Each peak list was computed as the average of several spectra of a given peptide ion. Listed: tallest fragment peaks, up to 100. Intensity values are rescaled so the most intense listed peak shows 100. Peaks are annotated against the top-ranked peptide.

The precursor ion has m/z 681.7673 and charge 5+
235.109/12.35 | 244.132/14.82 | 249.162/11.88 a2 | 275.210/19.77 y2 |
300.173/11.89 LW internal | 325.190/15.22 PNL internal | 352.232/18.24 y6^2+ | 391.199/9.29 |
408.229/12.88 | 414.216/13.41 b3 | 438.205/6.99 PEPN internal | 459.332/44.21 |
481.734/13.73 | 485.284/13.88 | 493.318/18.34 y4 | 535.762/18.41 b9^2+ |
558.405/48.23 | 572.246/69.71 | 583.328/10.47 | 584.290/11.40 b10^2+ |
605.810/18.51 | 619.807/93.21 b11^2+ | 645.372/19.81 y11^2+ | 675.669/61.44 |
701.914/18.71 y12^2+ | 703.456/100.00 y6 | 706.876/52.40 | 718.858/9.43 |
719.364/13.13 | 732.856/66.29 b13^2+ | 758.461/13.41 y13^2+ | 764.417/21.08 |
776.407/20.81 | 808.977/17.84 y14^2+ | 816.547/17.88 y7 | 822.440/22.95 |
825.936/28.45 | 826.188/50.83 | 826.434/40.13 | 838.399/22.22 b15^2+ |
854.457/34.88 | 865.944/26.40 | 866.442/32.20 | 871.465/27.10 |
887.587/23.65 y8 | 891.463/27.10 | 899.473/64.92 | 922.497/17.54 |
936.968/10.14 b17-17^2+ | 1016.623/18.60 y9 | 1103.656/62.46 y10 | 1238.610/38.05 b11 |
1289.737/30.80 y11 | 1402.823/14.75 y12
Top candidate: YLHTLHTM[Oxidation]GPAPEPNLTILWSEALPIAFKK [very strong]
Modifications: oxidation on M8; Chemical formula: C160H246N38O42S; Calculated monoisotopic mass: 3403.8003 Da; Intensity explained: 47%; Bond coverage: 17 of 29; Residues the ladder does not order: Y1-H3, T4-G9, P12-E13, P14-N15, P25-I26, A27-F28

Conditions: The material is from Escherichia coli. For these spectra the fragmentation method was HCD.